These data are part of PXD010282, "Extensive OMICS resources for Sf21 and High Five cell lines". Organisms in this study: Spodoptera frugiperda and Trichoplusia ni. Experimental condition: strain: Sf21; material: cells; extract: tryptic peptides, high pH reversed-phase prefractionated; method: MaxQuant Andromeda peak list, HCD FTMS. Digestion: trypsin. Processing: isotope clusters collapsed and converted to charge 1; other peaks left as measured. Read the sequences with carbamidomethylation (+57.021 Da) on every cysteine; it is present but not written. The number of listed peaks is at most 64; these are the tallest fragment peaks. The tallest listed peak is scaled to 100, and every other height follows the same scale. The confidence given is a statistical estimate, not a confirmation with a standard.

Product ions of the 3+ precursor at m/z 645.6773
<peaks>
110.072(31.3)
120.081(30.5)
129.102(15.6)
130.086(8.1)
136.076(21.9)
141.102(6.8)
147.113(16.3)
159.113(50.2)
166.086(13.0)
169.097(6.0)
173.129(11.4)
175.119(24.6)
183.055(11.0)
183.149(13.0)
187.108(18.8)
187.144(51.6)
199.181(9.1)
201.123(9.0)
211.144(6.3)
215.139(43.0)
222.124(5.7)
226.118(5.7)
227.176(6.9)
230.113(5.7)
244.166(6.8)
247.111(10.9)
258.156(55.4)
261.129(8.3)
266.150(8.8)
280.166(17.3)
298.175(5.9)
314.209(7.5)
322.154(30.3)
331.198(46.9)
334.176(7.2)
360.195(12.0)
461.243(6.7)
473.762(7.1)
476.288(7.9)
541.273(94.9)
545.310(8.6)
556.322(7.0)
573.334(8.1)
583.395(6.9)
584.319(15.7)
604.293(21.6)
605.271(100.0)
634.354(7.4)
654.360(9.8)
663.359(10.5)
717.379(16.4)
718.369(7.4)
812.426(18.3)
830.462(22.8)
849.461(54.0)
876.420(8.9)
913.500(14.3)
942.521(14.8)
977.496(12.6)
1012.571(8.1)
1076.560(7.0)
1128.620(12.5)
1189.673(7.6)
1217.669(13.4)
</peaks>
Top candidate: SVFLHPPAPISALPADM[Oxidation]R
How sure: secure
Lower-ranked matches: none found
Mods: oxidation on M17 | Chemical formula: C88H139N23O24S | Precursor mass error: +0.9 ppm | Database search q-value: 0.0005 | Precursor neutral mass: 1934.010 Da | Order not fixed by the main ion series: S1-V2, L4-H5, P6-A8, S11-A12, P14-D16
Labelled peaks:
<peaks>
110.072(31.3) = immonium H
120.081(30.5) = immonium F
129.102(15.6) = n/a
130.086(8.1) = n/a
136.076(21.9) = n/a
141.102(6.8) = n/a
147.113(16.3) = n/a
159.113(50.2) = a2
166.086(13.0) = n/a
169.097(6.0) = b2-H2O
173.129(11.4) = n/a
175.119(24.6) = y1
183.055(11.0) = n/a
183.149(13.0) = n/a
187.108(18.8) = b2
187.144(51.6) = n/a
199.181(9.1) = n/a
201.123(9.0) = n/a
211.144(6.3) = n/a
215.139(43.0) = n/a
222.124(5.7) = n/a
226.118(5.7) = n/a
227.176(6.9) = n/a
230.113(5.7) = n/a
244.166(6.8) = n/a
247.111(10.9) = n/a
258.156(55.4) = y2-CH4SO
261.129(8.3) = n/a
266.150(8.8) = PPA internal
280.166(17.3) = PIS-H2O internal
298.175(5.9) = PIS internal
314.209(7.5) = n/a
322.154(30.3) = y2
331.198(46.9) = n/a
334.176(7.2) = b3
360.195(12.0) = n/a
461.243(6.7) = n/a
473.762(7.1) = b9²⁺
476.288(7.9) = PPAPI internal
541.273(94.9) = y5-CH4SO
545.310(8.6) = n/a
556.322(7.0) = a5
573.334(8.1) = n/a
583.395(6.9) = n/a
584.319(15.7) = b5
604.293(21.6) = n/a
605.271(100.0) = y5
634.354(7.4) = n/a
654.360(9.8) = y6-CH4SO
663.359(10.5) = b6-H2O
717.379(16.4) = n/a
718.369(7.4) = n/a
812.426(18.3) = y8-CH4SO
830.462(22.8) = n/a
849.461(54.0) = b8
876.420(8.9) = y8
913.500(14.3) = n/a
942.521(14.8) = n/a
977.496(12.6) = n/a
1012.571(8.1) = n/a
1076.560(7.0) = n/a
1128.620(12.5) = b11-H2O
1189.673(7.6) = a12
1217.669(13.4) = b12
</peaks>